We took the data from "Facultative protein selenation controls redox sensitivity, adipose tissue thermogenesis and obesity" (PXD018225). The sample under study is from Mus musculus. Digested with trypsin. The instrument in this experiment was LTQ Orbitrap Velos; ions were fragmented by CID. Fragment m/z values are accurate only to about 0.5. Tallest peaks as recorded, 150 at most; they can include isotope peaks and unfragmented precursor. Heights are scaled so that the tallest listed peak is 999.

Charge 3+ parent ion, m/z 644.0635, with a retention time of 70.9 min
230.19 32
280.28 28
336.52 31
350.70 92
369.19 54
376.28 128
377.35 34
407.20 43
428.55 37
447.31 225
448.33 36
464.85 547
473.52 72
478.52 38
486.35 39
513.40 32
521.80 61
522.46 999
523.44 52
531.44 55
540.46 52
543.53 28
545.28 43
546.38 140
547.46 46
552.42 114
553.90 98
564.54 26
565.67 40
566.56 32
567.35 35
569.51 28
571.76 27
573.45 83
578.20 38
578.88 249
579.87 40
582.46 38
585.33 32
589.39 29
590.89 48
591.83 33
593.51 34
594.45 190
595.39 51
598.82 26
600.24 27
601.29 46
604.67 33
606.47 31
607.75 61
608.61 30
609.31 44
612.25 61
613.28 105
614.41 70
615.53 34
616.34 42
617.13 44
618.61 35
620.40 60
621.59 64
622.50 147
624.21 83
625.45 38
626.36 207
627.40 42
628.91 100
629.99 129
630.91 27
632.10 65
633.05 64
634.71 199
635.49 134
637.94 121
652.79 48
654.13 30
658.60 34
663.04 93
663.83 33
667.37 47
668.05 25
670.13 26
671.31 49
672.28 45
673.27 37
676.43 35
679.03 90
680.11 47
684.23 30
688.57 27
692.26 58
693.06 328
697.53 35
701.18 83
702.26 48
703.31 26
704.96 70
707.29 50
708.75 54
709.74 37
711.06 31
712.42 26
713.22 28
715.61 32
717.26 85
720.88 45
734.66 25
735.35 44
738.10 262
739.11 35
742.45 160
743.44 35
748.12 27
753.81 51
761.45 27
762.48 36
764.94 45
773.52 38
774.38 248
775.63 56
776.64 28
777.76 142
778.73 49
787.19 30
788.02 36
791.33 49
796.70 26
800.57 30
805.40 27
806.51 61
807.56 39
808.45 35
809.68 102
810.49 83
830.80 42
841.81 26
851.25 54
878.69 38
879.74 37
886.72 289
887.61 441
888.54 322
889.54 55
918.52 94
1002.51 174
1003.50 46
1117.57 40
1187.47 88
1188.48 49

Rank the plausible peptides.
* (+229.16)-K(+229.16)ILDDIC(+125.05)VAK(+229.16) (confidence 99%)

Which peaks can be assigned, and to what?
b2(2+)	350.70
y1	376.28
y1+i	377.35
y2	447.31
y2+i	448.33
b4(2+)	464.85
b5(2+)	522.46
y3	546.38
y3+i	547.46
b6(2+)	578.88
b7(2+)	693.06
b8(2+)	742.45
y4	774.38
b9(2+)	777.76
y5	887.61
y5+i	888.54
y6	1002.51
y6+i	1003.50
y7	1117.57

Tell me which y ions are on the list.
y1, y2, y3, y4, y5, y6 and y7.